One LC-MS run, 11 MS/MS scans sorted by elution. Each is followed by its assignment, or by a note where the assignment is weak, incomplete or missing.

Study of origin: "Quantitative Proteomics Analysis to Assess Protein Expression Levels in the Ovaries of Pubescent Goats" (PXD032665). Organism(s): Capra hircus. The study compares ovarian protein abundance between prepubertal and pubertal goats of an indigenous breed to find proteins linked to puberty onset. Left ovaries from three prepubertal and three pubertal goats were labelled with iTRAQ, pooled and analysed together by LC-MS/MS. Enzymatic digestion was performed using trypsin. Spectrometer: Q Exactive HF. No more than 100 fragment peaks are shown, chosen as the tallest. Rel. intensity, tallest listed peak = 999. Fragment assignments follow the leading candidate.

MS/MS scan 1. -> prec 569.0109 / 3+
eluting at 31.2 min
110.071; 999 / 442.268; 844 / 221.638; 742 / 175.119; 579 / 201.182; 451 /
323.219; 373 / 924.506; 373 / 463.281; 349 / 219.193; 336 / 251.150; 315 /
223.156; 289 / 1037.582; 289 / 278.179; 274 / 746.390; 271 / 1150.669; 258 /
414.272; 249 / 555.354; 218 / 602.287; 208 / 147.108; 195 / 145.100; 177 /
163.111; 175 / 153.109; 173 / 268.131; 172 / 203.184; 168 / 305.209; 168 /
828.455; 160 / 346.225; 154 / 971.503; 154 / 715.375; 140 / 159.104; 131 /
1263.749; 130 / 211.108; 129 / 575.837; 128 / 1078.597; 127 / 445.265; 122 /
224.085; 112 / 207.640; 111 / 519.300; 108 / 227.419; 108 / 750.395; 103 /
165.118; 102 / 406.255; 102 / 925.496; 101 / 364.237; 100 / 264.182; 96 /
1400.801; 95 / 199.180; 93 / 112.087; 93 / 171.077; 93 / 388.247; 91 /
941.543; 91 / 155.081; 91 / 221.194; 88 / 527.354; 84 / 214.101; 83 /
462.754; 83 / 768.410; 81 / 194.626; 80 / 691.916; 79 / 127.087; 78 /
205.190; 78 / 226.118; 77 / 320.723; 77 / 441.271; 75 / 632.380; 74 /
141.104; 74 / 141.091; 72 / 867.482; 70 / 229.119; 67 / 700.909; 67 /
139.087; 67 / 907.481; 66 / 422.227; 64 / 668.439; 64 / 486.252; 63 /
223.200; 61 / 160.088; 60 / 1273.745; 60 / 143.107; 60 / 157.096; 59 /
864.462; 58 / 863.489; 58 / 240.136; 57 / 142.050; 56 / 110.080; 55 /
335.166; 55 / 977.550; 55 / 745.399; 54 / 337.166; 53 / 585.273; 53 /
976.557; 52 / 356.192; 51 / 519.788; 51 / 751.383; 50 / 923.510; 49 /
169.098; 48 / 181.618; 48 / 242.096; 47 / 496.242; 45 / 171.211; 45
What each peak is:
867.482 y_4
924.506 y_5 +G
462.754 y_5++
1037.582 y_6 +L
519.300 y_6++
1150.669 y_7 +L
575.837 y_7++
1263.749 y_8 +L
632.380 y_8++
442.268 b_1 +[iTRAQ8plex]-H
221.638 b_1++
555.354 b_2 +L
278.179 b_2++
668.439 b_3 +L
907.481 y_5-NH3
414.272 a_1
527.354 a_2
110.071 H immonium
305.209 tag ion
Ranking: {"[iTRAQ8plex]-HLLLGD[Carbamidomethyl]FPK[iTRAQ8plex]": "25%"}

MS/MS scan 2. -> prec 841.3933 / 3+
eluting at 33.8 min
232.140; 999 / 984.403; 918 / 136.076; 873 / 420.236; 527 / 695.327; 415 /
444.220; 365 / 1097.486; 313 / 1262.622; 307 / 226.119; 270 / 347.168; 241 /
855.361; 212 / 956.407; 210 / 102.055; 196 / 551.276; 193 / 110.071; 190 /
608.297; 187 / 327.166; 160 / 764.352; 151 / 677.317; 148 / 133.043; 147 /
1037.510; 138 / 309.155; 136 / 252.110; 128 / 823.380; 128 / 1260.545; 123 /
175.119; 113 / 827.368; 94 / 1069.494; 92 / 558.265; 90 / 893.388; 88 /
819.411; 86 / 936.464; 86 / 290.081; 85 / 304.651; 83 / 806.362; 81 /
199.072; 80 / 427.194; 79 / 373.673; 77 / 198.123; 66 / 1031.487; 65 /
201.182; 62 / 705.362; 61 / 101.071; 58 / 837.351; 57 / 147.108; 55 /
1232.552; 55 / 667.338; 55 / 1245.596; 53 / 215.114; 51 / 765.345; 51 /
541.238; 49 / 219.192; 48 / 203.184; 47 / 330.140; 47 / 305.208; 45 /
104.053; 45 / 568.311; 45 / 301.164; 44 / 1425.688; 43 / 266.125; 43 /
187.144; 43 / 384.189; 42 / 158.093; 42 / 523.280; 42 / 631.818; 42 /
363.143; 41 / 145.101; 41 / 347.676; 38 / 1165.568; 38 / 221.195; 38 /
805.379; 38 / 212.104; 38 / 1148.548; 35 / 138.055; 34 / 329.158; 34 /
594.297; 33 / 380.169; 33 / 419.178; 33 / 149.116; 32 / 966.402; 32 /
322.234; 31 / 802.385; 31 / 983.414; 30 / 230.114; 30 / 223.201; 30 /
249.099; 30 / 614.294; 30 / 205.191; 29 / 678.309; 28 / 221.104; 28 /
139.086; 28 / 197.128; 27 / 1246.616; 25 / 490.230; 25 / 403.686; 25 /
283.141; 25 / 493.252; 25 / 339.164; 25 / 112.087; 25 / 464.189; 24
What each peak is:
175.119 y_1 +R
232.140 y_2 +G
347.168 y_3 +N[Deamidated]
444.220 y_4 +P
558.265 y_5 +N
823.380 y_7 +QH
936.464 y_8 +I
1037.510 y_9 +T
1165.568 y_10 +Q
1262.622 y_11 +P
631.818 y_11++
1425.688 y_12 +Y
420.236 b_1 +[iTRAQ8plex]-D
551.276 b_2 +M
608.297 b_3 +G
695.327 b_4 +S
855.361 b_5 +C[Carbamidomethyl]
984.403 b_6 +E
1097.486 b_7 +I
1260.545 b_8 +Y
158.093 y_1-NH3
215.114 y_2-NH3
329.158 y_3-H2O
330.140 y_3-NH3
427.194 y_4-NH3
541.238 y_5-NH3
806.362 y_7-NH3
403.686 y_7-NH3++
1148.548 y_10-NH3
1245.596 y_11-NH3
677.317 b_4-H2O
837.351 b_5-H2O
966.402 b_6-H2O
523.280 a_2
667.338 a_4
827.368 a_5
956.407 a_6
1069.494 a_7
1232.552 a_8
198.123 int(PQ-CO)
212.104 int(NP)
226.119 int(PQ)
230.114 int(QT)
252.110 int(HN)
266.125 int(QH)
290.081 int(C[Carbamidomethyl]E)
309.155 int(PQT-H2O)
327.166 int(PQT)
380.169 int(QHN)
464.189 int(HNPN[Deamidated])
490.230 int(YPQT)
493.252 int(IQHN)
568.311 int(PQTIQ)
705.362 int(PQTIQH)
101.071 Q immonium
102.055 E immonium
104.053 M immonium
110.071 H immonium
112.087 R-NH3 immonium
133.043 C(cam) immonium
136.076 Y immonium
Ranking: {"[iTRAQ8plex]-DMGSC[Carbamidomethyl]EIYPQTIQHNPN[Deamidated]GR": "99%"}

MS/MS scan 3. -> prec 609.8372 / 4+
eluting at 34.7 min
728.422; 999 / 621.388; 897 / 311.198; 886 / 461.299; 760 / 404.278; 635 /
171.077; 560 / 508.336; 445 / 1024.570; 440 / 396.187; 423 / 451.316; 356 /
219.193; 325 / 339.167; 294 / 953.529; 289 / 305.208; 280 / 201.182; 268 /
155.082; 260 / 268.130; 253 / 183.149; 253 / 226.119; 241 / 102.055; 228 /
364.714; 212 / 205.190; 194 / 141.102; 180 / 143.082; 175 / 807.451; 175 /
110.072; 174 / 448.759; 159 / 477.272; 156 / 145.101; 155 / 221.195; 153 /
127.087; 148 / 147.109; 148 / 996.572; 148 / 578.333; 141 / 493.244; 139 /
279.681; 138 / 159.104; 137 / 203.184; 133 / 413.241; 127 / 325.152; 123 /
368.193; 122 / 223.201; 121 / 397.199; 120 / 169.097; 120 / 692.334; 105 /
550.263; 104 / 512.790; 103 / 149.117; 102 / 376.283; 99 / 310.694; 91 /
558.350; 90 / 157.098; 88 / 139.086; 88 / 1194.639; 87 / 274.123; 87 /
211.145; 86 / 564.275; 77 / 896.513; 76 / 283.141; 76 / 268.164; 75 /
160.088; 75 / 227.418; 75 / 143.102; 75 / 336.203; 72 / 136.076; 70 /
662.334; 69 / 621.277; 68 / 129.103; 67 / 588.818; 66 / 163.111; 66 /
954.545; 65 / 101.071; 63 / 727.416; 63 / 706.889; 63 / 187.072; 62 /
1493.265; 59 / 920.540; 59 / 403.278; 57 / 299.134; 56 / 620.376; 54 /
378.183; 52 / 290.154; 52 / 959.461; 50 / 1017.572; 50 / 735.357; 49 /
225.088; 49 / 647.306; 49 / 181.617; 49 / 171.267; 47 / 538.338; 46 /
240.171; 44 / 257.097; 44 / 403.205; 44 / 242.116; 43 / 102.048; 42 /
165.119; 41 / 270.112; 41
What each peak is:
451.316 y_1 +K[iTRAQ8plex]
508.336 y_2 +G
621.388 y_3 +P[Oxidation]
311.198 y_3++
807.451 y_5 +GE
920.540 y_6 +L
1017.572 y_7 +P
706.889 y_12++
404.278 b_1 +[iTRAQ8plex]-V
461.299 b_2 +G
558.350 b_3 +P
728.422 b_5 +P[Oxidation]G
896.513 b_7 +PA
953.529 b_8 +G
1024.570 b_9 +A
1194.639 b_11 +P[Oxidation]G
376.283 a_1
996.572 a_9
226.119 int(GPA)
268.130 int(GPP[Oxidation])
268.164 int(GPL)
283.141 int(GPAG)
299.134 int(GAP[Oxidation]G)
325.152 int(GPP[Oxidation]G)
339.167 int(P[Oxidation]GPA)
396.187 int(P[Oxidation]GPAG)
102.055 E immonium
Ranking: {"[iTRAQ8plex]-VGPP[Oxidation]GPAGAP[Oxidation]GPAGPLGEP[Oxidation]GK[iTRAQ8plex]": "75%"}

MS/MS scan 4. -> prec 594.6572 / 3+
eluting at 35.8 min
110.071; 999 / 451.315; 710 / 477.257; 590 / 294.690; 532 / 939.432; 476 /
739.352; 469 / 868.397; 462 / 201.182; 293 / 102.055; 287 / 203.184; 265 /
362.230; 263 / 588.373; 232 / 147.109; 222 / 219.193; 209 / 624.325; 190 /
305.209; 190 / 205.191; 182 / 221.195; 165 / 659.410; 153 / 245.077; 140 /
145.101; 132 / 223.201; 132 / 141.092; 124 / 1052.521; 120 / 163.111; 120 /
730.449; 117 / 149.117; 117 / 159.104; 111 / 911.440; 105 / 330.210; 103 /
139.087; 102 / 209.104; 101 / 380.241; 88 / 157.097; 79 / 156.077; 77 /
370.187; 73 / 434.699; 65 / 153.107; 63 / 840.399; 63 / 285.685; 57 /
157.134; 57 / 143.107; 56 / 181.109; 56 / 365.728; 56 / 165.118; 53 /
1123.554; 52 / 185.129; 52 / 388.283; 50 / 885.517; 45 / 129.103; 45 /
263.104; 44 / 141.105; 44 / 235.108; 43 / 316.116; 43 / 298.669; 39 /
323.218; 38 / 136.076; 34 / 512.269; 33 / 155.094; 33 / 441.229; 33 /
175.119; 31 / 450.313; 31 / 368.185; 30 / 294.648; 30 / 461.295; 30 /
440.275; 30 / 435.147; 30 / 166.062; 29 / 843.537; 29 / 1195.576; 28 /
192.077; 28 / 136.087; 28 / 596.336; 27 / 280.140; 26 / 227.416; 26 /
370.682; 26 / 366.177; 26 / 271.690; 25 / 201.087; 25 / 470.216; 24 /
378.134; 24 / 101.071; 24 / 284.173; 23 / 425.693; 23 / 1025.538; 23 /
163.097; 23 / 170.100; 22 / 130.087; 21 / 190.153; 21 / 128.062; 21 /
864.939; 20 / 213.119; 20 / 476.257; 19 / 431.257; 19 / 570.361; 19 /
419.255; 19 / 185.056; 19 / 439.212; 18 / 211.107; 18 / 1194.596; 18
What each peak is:
451.315 y_1 +K[iTRAQ8plex]
588.373 y_2 +H
294.690 y_2++
659.410 y_3 +A
330.210 y_3++
730.449 y_4 +A
365.728 y_4++
843.537 y_5 +L
362.230 b_1 +[iTRAQ8plex]-G
477.257 b_2 +N[Deamidated]
624.325 b_3 +F
739.352 b_4 +D
868.397 b_5 +E
939.432 b_6 +A
1052.521 b_7 +L
1123.554 b_8 +A
1194.596 b_9 +A
570.361 y_2-H2O
596.336 a_3
840.399 a_5
911.440 a_6
157.134 int(AL-CO)
181.109 int(AH-CO)
185.129 int(AL)
201.087 int(EA)
209.104 int(AH)
235.108 int(N[Deamidated]F-CO)
245.077 int(DE)
263.104 int(N[Deamidated]F)
280.140 int(AAH)
102.055 E immonium
110.071 H immonium
305.209 tag ion
Ranking: {"[iTRAQ8plex]-GN[Deamidated]FDEALAAHK[iTRAQ8plex]": "99%"}

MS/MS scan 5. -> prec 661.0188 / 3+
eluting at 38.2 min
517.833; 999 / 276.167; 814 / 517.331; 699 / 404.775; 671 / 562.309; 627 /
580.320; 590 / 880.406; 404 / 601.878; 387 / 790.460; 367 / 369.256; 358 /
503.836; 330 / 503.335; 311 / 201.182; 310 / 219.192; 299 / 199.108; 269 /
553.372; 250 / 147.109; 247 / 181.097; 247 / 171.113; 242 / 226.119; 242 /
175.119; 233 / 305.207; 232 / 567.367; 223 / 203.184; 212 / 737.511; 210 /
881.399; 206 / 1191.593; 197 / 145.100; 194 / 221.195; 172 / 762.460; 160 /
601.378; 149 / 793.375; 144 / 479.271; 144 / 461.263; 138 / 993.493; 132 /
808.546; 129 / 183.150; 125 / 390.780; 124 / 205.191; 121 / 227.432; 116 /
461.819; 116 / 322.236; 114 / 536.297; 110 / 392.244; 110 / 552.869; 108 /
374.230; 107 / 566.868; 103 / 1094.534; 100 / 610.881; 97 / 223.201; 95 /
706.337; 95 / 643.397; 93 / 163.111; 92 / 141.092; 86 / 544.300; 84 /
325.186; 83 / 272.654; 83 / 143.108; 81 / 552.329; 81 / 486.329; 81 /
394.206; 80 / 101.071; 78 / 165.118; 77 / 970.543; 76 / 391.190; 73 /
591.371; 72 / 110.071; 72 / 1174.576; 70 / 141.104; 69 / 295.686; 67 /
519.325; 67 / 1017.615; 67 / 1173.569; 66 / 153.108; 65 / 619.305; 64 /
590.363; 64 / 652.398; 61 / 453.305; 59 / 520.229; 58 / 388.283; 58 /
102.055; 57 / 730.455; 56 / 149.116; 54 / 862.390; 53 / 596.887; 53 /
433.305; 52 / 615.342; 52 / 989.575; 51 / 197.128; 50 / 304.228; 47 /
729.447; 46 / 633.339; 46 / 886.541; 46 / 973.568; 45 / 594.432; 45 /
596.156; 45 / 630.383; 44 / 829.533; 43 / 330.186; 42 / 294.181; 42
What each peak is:
175.119 y_1 +R
276.167 y_2 +T
391.190 y_3 +N[Deamidated]
520.229 y_4 +E
619.305 y_5 +V
706.337 y_6 +S
793.375 y_7 +S
880.406 y_8 +S
993.493 y_9 +I
1094.534 y_10 +T
1191.593 y_11 +P
392.244 b_1 +[iTRAQ8plex]-S
479.271 b_2 +S
580.320 b_3 +T
790.460 b_5 +PL
862.390 y_8-H2O
1173.569 y_11-H2O
1174.576 y_11-NH3
461.263 b_2-H2O
562.309 b_3-H2O
970.543 b_7-H2O
552.329 a_3
102.055 E immonium
Ranking: {"[iTRAQ8plex]-SSTPLPTISSSVEN[Deamidated]TR": "99%"}

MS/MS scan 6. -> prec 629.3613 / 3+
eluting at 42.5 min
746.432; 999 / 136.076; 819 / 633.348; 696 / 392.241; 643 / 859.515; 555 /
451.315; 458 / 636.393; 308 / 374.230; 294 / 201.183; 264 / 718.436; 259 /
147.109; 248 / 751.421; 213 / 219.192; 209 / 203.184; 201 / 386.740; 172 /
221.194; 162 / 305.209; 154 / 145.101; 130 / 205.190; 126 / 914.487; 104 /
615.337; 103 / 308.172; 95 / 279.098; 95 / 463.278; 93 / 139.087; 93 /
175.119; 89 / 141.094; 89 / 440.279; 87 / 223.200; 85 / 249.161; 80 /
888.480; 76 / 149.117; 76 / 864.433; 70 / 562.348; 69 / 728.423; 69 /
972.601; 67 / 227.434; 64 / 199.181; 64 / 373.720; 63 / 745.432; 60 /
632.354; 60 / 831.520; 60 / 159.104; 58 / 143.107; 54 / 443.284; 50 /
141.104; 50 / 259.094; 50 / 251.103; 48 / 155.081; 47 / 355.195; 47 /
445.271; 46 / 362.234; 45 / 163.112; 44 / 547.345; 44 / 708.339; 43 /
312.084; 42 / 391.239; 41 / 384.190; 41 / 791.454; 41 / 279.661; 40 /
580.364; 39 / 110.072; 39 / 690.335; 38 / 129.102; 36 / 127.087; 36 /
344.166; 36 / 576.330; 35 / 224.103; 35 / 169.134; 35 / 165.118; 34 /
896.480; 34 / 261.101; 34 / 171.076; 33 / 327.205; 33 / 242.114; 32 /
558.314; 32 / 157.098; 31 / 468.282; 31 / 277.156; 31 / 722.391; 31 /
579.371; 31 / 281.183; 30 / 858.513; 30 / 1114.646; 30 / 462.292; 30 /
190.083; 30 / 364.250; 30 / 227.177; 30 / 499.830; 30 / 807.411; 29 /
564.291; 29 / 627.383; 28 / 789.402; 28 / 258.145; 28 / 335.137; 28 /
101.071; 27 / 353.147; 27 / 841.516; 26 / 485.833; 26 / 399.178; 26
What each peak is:
451.315 y_1 +K[iTRAQ8plex]
579.371 y_2 +Q
636.393 y_3 +G
751.421 y_4 +N[Deamidated]
914.487 y_5 +Y
392.241 b_1 +[iTRAQ8plex]-S
576.330 b_3 +PS
633.348 b_4 +G
746.432 b_5 +L
859.515 b_6 +L
972.601 b_7 +L
562.348 y_2-NH3
558.314 b_3-H2O
615.337 b_4-H2O
728.423 b_5-H2O
841.516 b_6-H2O
364.250 a_1
718.436 a_5
831.520 a_6
224.103 int(PSG-H2O)
242.114 int(PSG)
249.161 int(LY-CO)
251.103 int(YN[Deamidated]-CO)
258.145 int(SGL)
277.156 int(LY)
279.098 int(YN[Deamidated])
355.195 int(PSGL)
468.282 int(PSGLL)
101.071 Q immonium
136.076 Y immonium
305.209 tag ion
Ranking: {"[iTRAQ8plex]-SPSGLLLYN[Deamidated]GQK[iTRAQ8plex]": "99%"}

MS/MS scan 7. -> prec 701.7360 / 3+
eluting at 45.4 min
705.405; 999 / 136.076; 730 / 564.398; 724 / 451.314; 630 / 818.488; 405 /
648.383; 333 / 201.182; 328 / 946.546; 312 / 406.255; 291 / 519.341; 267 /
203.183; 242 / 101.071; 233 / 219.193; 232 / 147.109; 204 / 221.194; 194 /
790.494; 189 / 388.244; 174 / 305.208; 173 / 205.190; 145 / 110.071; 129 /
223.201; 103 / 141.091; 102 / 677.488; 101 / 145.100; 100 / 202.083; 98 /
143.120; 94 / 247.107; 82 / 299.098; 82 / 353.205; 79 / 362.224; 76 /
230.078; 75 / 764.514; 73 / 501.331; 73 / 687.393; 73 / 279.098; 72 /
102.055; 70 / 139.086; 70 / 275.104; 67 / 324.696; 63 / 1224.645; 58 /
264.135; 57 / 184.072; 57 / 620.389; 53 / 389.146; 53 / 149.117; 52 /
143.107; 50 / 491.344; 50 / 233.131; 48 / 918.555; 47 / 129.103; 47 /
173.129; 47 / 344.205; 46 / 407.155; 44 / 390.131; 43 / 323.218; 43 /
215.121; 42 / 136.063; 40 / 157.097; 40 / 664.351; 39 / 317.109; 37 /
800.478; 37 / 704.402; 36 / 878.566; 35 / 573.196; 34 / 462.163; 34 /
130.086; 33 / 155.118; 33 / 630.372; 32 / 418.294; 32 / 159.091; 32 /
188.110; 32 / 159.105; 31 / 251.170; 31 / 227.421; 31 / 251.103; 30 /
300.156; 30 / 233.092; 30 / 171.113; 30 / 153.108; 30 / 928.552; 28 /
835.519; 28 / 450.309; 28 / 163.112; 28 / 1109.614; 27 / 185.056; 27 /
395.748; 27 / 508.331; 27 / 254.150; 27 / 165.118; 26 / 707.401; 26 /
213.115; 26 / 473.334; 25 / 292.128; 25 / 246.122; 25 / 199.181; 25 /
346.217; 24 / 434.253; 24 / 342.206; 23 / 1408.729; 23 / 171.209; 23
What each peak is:
451.314 y_1 +K[iTRAQ8plex]
564.398 y_2 +L
677.488 y_3 +I
764.514 y_4 +S
878.566 y_5 +N
406.255 b_1 +[iTRAQ8plex]-T
519.341 b_2 +L
648.383 b_3 +E
705.405 b_4 +G
818.488 b_5 +I
946.546 b_6 +Q
1109.614 b_7 +Y
1224.645 b_8 +D
501.331 b_2-H2O
630.372 b_3-H2O
687.393 b_4-H2O
800.478 b_5-H2O
491.344 a_2
620.389 a_3
790.494 a_5
918.555 a_6
171.113 int(GI)
184.072 int(NS-H2O)
202.083 int(NS)
230.078 int(DN)
251.103 int(YD-CO)
264.135 int(QY-CO)
279.098 int(YD)
292.128 int(QY)
299.098 int(DNS-H2O)
300.156 int(LEG)
317.109 int(DNS)
407.155 int(QYD)
101.071 Q immonium
102.055 E immonium
136.076 Y immonium
Ranking: {"[iTRAQ8plex]-TLEGIQYDNSILK[iTRAQ8plex] picked at isotope +1": "99%"}

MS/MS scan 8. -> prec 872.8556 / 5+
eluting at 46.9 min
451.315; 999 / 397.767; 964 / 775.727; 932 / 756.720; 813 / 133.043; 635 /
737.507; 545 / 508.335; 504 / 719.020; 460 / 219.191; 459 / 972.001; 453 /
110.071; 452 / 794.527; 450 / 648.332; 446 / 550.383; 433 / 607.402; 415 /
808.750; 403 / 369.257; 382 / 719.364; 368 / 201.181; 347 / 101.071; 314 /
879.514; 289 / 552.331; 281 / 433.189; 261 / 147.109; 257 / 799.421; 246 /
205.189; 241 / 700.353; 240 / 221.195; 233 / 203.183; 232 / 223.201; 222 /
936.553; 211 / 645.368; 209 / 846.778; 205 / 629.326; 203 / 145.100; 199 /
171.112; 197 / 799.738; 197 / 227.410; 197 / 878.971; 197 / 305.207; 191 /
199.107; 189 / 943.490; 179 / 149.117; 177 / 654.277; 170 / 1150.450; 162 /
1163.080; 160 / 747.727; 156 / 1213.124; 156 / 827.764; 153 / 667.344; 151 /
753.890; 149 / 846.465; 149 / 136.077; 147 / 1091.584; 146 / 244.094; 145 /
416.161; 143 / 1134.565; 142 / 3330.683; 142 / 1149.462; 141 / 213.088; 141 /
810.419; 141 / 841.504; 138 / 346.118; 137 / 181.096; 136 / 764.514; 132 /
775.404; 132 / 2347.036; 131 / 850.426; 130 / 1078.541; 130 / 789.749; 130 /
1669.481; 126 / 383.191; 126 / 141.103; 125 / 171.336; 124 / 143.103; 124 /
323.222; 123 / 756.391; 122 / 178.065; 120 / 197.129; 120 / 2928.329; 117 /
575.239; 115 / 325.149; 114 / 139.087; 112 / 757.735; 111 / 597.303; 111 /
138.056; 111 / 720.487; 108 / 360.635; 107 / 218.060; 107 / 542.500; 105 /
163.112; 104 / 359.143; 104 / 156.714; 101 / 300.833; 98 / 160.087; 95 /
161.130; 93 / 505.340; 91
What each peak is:
451.315 y_1 +K[iTRAQ8plex]
550.383 y_2 +V
764.514 y_4 +TL
737.507 b_1 +[iTRAQ8plex]-K[iTRAQ8plex]
369.257 b_1++
552.331 b_4++ +PPD[Carbamidomethyl]
645.368 b_6++ +AD
753.890 b_8++ +GC[Carbamidomethyl]
810.419 b_9++ +L
878.971 b_10++ +H
972.001 b_12++ +AD
648.332 b_12+++
719.020 b_14+++ +PD
1134.565 b_15++ +L
756.720 b_15+++
1163.080 b_16++ +G
775.727 b_16+++
808.750 b_17+++ +V
775.404 y_11-NH3++
346.118 int(GC[Carbamidomethyl]Q)
383.191 int(PDLG)
416.161 int(C[Carbamidomethyl]PTG)
101.071 Q immonium
110.071 H immonium
133.043 C(cam) immonium
Ranking: {"[iTRAQ8plex]-K[iTRAQ8plex]PPD[Carbamidomethyl]ADGC[Carbamidomethyl]LHADPDLGVLC[Carbamidomethyl]PTGC[Carbamidomethyl]QLQDTLVK[iTRAQ8plex]": "35%"}

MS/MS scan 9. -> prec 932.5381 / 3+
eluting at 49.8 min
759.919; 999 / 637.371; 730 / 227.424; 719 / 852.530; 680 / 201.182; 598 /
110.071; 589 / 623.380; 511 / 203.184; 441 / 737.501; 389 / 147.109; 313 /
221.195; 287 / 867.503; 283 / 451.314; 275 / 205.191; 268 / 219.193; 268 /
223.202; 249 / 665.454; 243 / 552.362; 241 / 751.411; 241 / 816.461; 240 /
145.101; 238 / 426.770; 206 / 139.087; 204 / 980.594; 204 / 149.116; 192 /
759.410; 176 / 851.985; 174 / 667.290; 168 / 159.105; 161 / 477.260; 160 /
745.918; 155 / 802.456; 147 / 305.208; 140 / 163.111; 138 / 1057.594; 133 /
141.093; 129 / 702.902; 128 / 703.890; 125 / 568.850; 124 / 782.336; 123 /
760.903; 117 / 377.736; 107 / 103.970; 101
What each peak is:
451.314 y_1 +K[iTRAQ8plex]
552.362 y_2 +T
665.454 y_3 +L
867.503 y_5 +SD
980.594 y_6 +L
737.501 b_1 +[iTRAQ8plex]-K[iTRAQ8plex]
852.530 b_2 +N[Deamidated]
426.770 b_2++
568.850 b_6++
637.371 b_7++ +H
702.902 b_8++ +M
759.919 b_9++ +N
816.461 b_10++ +I
851.985 b_11++ +A
751.411 b_9-NH3++
1057.594 b_15-NH3++
110.071 H immonium
Ranking: {"[iTRAQ8plex]-K[iTRAQ8plex]N[Deamidated]GGLGHMNIALLSDLTK[iTRAQ8plex]": "99%"}

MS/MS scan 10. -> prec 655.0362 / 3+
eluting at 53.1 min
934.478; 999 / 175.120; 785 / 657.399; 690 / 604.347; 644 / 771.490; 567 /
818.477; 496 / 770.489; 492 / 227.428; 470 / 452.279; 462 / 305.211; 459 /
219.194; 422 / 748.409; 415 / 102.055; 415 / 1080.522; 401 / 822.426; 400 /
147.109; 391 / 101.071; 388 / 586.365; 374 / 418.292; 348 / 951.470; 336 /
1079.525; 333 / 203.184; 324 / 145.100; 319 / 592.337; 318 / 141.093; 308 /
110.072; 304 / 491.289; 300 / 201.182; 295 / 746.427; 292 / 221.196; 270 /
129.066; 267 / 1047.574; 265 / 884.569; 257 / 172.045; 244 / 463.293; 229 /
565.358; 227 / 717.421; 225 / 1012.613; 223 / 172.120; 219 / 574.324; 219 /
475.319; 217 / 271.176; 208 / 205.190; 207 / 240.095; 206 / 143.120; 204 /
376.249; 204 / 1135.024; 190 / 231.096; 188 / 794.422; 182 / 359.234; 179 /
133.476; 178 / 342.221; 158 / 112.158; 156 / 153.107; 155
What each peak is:
175.120 y_1 +R
359.234 y_3 +AI
586.365 y_5 +VQ
657.399 y_6 +A
770.489 y_7 +L
491.289 b_1 +[iTRAQ8plex]-W
592.337 b_2 +T
822.426 b_4 +TE
951.470 b_5 +E
1079.525 b_6 +Q
271.176 y_2-NH3
574.324 b_2-H2O
463.293 a_1
101.071 Q immonium
102.055 E immonium
305.211 tag ion
771.490 y_7 isotope
1080.522 b_6 isotope
Ranking: {"[iTRAQ8plex]-WTTEEQLLAVQAIR picked at isotope +1": "98%"}

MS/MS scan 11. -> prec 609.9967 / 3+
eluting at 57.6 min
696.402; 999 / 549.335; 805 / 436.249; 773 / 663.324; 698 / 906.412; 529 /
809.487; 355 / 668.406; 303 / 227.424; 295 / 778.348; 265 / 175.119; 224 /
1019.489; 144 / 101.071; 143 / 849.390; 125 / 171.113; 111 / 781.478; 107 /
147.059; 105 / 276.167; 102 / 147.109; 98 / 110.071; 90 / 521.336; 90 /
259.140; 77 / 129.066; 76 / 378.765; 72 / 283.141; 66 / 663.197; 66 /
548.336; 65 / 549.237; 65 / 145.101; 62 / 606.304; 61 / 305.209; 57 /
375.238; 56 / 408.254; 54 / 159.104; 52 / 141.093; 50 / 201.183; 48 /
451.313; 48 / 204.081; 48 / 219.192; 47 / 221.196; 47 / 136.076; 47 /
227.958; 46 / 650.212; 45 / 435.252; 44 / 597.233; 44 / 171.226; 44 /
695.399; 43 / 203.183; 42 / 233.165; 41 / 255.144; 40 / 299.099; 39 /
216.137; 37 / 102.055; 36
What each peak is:
175.119 y_1 +R
276.167 y_2 +T
375.238 y_3 +V
606.304 y_5 +GC[Propionamide]
663.324 y_6 +G
778.348 y_7 +D
849.390 y_8 +A
906.412 y_9 +G
1019.489 y_10 +L
436.249 b_1 +[iTRAQ8plex]-M
549.335 b_2 +L
696.402 b_3 +F
809.487 b_4 +L
259.140 y_2-NH3
408.254 a_1
521.336 a_2
668.406 a_3
101.071 int(GA-CO)
129.066 int(GA)
171.113 int(LG)
Ranking: {"[iTRAQ8plex]-MLFLLGADGGC[Propionamide]VTR": "70%"}